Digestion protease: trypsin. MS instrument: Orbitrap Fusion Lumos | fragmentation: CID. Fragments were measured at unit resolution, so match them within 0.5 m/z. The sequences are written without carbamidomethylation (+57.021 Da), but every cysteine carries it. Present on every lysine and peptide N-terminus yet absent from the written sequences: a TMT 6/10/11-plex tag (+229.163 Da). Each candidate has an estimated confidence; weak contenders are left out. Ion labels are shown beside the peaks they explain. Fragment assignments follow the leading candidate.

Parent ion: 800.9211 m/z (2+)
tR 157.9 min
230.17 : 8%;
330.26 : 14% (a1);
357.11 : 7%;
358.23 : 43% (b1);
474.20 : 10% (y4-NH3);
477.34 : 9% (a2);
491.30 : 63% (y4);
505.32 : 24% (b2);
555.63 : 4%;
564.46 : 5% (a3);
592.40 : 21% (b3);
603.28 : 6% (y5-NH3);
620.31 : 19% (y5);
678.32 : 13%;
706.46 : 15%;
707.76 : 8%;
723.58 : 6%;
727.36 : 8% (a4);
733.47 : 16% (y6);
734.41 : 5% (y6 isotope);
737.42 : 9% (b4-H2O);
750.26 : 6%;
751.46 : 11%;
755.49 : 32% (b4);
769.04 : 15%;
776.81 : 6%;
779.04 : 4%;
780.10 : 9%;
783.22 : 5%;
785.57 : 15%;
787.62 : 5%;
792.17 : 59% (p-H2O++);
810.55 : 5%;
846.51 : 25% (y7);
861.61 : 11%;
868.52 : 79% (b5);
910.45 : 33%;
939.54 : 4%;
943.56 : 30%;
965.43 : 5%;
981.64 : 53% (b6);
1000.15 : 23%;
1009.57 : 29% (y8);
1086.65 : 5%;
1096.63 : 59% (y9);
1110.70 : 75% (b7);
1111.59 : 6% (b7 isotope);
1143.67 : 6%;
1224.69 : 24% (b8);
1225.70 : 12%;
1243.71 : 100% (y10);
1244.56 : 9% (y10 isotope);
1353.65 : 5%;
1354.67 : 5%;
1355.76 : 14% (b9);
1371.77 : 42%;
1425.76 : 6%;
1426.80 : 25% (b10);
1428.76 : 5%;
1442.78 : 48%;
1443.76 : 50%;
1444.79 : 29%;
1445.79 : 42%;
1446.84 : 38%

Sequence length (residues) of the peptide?
The peptide has 11 residues.

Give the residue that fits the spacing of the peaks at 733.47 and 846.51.
That is a gap of 113.04, so it matches leucine or isoleucine (L/I) (residue mass 113.08).

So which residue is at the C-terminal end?
Arginine (R).

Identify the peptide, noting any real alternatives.
#1 QFSYLIENMAR (99%)